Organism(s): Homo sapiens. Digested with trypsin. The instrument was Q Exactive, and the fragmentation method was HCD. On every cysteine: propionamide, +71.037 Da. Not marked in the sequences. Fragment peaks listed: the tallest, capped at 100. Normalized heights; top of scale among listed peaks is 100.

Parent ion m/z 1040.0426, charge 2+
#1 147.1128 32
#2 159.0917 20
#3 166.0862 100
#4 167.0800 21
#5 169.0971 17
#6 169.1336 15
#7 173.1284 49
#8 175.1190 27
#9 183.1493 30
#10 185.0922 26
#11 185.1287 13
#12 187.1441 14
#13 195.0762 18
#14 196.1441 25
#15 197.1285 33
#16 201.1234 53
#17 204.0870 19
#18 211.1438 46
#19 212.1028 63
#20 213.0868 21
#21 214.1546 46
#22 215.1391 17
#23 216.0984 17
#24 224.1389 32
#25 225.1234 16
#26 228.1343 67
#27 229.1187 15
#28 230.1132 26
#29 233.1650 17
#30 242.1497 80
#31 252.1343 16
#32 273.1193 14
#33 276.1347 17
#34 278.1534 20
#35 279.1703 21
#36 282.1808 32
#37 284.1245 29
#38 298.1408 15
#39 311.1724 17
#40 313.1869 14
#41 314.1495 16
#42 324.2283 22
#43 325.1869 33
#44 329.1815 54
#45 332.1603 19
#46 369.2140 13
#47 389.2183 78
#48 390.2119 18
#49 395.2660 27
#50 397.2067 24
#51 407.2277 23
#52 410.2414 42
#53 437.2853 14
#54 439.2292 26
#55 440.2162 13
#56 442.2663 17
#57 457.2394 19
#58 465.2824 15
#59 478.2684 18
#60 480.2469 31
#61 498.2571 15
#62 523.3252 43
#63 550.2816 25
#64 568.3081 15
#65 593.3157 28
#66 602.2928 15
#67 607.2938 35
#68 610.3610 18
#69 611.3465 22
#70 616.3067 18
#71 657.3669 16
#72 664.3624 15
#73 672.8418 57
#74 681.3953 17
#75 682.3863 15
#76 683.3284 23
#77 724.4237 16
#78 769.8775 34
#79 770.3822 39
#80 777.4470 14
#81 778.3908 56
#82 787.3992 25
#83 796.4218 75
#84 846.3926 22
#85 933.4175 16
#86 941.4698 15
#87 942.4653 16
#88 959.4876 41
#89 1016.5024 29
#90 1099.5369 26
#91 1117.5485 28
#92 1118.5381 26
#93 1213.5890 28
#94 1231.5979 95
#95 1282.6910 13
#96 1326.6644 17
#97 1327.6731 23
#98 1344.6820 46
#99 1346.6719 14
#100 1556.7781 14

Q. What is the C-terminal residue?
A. Residue: phenylalanine (F).

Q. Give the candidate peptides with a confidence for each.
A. LPLAQSADYGTNLQTVQLF 0.99

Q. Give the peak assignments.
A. 166.0862 -> y1+, 1231.5979 -> b12+, 389.2183 -> y3-H2O+, 796.4218 -> b8+, 329.1815 -> int. TNL, 211.1438 -> b2+, 1344.6820 -> b13+, 523.3252 -> b5+, 410.2414 -> int. PLAQ, 959.4876 -> b9+, 282.1808 -> int. PLA, 183.1493 -> a2+, 1016.5024 -> b10+, 1117.5485 -> b11+, 1213.5890 -> b12-H2O+, 395.2660 -> b4+, 1099.5369 -> b11-H2O+, 1327.6731 -> b13-H2O+ isotope, 407.2277 -> y3+, 324.2283 -> b3+, 279.1703 -> y2+, 457.2394 -> int. TNLQ, 610.3610 -> b6+, 311.1724 -> int. TNL-H2O, 681.3953 -> b7+, 1326.6644 -> b13-H2O+, 442.2663 -> int. LQTV, 942.4653 -> b9-NH3+, 941.4698 -> b9-H2O+, 568.3081 -> int. PLAQSA, 664.3624 -> b7-NH3+, 273.1193 -> int. GTN, 313.1869 -> int. LAQ, 1556.7781 -> y14+

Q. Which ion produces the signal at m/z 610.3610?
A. m/z 610.3610: b6+, the first 6 residues (LPLAQS), charge 1+.